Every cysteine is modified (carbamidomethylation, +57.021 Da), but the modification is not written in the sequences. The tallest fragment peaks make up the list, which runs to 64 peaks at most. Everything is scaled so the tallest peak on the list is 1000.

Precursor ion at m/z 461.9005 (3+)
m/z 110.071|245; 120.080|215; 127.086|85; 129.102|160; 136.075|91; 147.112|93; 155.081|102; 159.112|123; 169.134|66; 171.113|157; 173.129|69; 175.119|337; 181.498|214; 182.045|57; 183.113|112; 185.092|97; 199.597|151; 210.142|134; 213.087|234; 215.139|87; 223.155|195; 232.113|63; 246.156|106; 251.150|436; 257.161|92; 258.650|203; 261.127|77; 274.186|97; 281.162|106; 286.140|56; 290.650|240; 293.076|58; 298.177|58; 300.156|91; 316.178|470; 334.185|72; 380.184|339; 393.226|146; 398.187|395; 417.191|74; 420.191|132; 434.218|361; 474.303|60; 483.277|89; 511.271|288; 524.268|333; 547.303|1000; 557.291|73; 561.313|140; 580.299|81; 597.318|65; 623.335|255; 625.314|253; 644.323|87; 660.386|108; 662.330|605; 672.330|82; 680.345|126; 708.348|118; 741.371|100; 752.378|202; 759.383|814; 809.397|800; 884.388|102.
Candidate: HLM[+15.9949]LNPDICVR
Estimated confidence: 99%
Could also be: -
Modified residues: oxidation on M3 | Formula: C58H98N18O17S2 | Calculated monoisotopic mass: 1382.6799 Da | Precursor error: -0.1 ppm | Matched intensity: 51% | Cleavages seen: 9 of 10 | Measured neutral mass: 1382.680 Da
Marked peaks: {"y1": 175.119, "y2": 274.186, "y3": 434.218, "y4": 547.303, "y5": 662.330, "y6": 759.383, "b2": 251.150, "b3": 398.187, "b3^2": 199.597, "b4": 511.271, "b5": 625.314, "y2-NH3": 257.161, "y3-NH3": 417.191, "y5-H2O": 644.323, "y6-H2O": 741.371, "b3-CH4SO": 334.185, "b5-CH4SO": 561.313, "a2": 223.155, "a4": 483.277, "a5": 597.318, "int. PD-CO": 185.092, "int. PD": 213.087, "int. LM[+15.9949]": 261.127, "immonium H": 110.071}
Looks chimeric with: LGEVMFAR (2+, m/z 461.74): b2 171.113, y2 246.156, b3 300.156, y3 393.226, y4 524.268, y5 623.335, y6 752.378, y7 809.397

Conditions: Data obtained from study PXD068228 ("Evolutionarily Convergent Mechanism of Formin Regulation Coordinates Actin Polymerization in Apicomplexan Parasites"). Taxon: Toxoplasma gondii ME49. Protease for the digest: trypsin. Measurements were performed with Orbitrap Eclipse as the instrument.